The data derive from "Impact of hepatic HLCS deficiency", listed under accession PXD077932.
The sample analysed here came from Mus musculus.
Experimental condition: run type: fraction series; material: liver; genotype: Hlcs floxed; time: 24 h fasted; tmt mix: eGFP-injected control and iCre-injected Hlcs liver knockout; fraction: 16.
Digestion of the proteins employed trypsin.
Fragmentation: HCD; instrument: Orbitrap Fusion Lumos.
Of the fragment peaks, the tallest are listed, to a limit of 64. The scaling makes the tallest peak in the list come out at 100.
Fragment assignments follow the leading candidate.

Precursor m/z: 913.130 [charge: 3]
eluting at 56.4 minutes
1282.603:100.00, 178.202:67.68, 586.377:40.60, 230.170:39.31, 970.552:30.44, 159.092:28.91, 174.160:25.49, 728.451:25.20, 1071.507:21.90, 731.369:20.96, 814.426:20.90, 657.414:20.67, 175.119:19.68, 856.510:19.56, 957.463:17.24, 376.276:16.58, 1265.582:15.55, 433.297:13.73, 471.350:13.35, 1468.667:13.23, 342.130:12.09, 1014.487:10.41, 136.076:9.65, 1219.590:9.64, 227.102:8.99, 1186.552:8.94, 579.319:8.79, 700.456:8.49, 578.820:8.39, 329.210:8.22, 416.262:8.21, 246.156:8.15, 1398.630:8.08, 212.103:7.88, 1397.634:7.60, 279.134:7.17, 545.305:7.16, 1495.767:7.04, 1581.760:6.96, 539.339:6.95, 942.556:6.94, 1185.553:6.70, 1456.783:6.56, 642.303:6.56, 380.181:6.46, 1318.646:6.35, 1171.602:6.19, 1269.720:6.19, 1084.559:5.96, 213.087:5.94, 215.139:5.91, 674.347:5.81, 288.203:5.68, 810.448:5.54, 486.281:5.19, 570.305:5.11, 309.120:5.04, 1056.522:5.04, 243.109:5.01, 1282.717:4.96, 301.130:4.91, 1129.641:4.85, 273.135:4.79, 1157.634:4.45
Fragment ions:
| m/z | ion |
|---|---|
| 159.092 | Imm-W |
| 175.119 | y1 |
| 212.103 | int PN |
| 213.087 | int DP |
| 227.102 | int PE |
| 230.170 | tag ion |
| 243.109 | int QN |
| 273.135 | int NW-CO |
| 288.203 | y2 |
| 301.130 | int NW |
| 329.210 | b4++ |
| 416.262 | y3 |
| 471.350 | b2 |
| 545.305 | y4 |
| 570.305 | b8-NH3++ |
| 578.820 | b8++ |
| 579.319 | b8++ 13C |
| 586.377 | b3 |
| 657.414 | b4 |
| 674.347 | y5 |
| 700.456 | a5 |
| 728.451 | b5 |
| 731.369 | y6 |
| 856.510 | b6 |
| 942.556 | a7 |
| 957.463 | y8 |
| 970.552 | b7 |
| 1014.487 | y9 |
| 1071.507 | y10 |
| 1185.553 | y11 |
| 1186.552 | y11 13C |
| 1265.582 | y12-NH3 |
| 1269.720 | b9 |
| 1282.603 | y12 |
| 1397.634 | y13 |
| 1398.630 | y13 13C |
| 1468.667 | y14 |
| 1581.760 | y15 |
ID: K[TMT6plex]IDAAQNWLADPNGGPEGEEQIR
Estimated probability: 99%
Competing matches: none close
Modifications: a TMT 6/10/11-plex tag on K1 | Elemental formula: C115[13C]4H186N33[15N]O40 | Calculated mass: 2736.3670 Da | Explained intensity: 68% | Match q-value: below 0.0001 | Protein match: Vinculin (Vcl, Q64727) | Taxon: Mus musculus | Order taken from the database: K1-I2, P16-E17